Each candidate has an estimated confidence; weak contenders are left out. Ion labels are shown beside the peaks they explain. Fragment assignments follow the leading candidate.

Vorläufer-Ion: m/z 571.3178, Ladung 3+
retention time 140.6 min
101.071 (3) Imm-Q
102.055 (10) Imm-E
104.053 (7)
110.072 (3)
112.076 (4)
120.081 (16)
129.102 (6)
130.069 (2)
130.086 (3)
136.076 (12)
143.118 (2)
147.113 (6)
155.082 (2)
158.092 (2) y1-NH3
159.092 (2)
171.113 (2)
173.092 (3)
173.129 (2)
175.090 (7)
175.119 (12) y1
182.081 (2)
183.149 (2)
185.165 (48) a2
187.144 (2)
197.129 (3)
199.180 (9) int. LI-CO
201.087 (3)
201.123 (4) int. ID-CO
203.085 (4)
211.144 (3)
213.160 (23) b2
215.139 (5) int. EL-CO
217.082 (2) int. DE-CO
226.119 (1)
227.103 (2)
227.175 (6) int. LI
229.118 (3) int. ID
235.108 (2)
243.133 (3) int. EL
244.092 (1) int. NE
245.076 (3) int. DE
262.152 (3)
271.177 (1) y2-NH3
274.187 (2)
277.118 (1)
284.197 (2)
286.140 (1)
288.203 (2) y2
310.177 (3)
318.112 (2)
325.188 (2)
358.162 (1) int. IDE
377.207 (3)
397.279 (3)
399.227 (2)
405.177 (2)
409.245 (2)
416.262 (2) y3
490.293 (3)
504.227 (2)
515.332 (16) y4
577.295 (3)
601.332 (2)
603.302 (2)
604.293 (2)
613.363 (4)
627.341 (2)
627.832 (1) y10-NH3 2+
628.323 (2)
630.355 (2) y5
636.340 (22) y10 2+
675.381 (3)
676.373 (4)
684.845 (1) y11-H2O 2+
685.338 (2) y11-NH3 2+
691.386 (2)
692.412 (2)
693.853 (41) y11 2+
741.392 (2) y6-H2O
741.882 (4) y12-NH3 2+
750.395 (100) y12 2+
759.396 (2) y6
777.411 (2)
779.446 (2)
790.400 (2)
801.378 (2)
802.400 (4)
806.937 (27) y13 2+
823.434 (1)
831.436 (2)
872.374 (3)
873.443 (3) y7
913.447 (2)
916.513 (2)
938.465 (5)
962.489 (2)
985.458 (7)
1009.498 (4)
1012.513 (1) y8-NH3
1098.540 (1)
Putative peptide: VLIDELRNEDVQLR (0.99)
Modifications: none | Chemical formula: C73H126N22O25 | Precursor neutral mass: 1710.932 Da
Another precursor seems to contribute: MADFWLTEK (2+), giving y1 147.113 | b2 203.085 | b3 318.112 | y6 823.434 | y7 938.465 | y8 1009.498

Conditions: The sample originates from Homo sapiens. Recorded for this sample: material: colorectal tissue, microdissected cells (FFPE); clinical group: cancer. Dissociation method: HCD.